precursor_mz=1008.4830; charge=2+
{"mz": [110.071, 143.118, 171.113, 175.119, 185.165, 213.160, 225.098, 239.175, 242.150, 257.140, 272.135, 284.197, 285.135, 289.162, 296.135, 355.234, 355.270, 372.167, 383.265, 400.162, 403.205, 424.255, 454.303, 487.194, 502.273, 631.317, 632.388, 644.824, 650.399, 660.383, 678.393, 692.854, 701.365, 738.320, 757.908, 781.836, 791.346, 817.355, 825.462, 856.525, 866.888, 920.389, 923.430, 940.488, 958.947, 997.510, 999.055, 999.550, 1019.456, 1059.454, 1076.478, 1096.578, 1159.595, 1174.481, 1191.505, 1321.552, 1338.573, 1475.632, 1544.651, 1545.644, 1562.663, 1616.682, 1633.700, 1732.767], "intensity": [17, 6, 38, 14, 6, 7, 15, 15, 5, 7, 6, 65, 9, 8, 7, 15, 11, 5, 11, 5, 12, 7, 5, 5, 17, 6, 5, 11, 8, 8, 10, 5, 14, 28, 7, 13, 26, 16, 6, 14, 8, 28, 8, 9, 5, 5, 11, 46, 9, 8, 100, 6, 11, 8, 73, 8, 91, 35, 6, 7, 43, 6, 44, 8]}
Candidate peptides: {"VALVASHFDGVEC(cam)EVNNR": "99%"}
PTMs: carbamidomethylation on C13
Formula: C85H134N26O29S
Intensity explained: 86%
Backbone bonds with an ion: 17 of 17
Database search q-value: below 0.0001
Residues whose order the peaks leave open: none
Matched peaks:
1076.48  y9+
1338.57  y11+
1191.51  y10+
284.20  b3+
1633.70  y14+
1562.66  y13+
171.11  b2+
1475.63  y12+
738.32  y12++
920.39  y7+
791.35  y6+
502.27  y4+
110.07  immonium H
817.36  y14++
355.23  internal-ALVA
225.10  internal-SH
175.12  y1+
781.84  y13++
403.21  y3+
383.27  b4+
355.27  a4+
678.39  b7+
285.14  internal-HF
1019.46  y8+
940.49  b9+
1174.48  y10-NH3+
923.43  y16++
650.40  a7+
660.38  b7-H2O+
866.89  y15++
1732.77  y15+
1321.55  y11-NH3+
1059.45  y9-NH3+
289.16  y2+
296.14  internal-ASH
1545.64  y13-NH3+
213.16  internal-LV
257.14  internal-HF-CO
143.12  a2+
631.32  y5+
825.46  b8+
1544.65  y13-H2O+
272.14  y2-NH3+
1616.68  y14-NH3+
185.17  internal-LV-CO
1096.58  b11+
400.16  internal-HFD
454.30  b5+
958.95  y17++
997.51  b10+
372.17  internal-SHF
487.19  internal-SHFD

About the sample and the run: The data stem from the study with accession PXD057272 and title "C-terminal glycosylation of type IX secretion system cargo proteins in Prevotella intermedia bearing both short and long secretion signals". The analysed material came from Prevotella intermedia ATCC 25611 = DSM 20706. The proteins were cleaved with trypsin. Run on Orbitrap Fusion Lumos.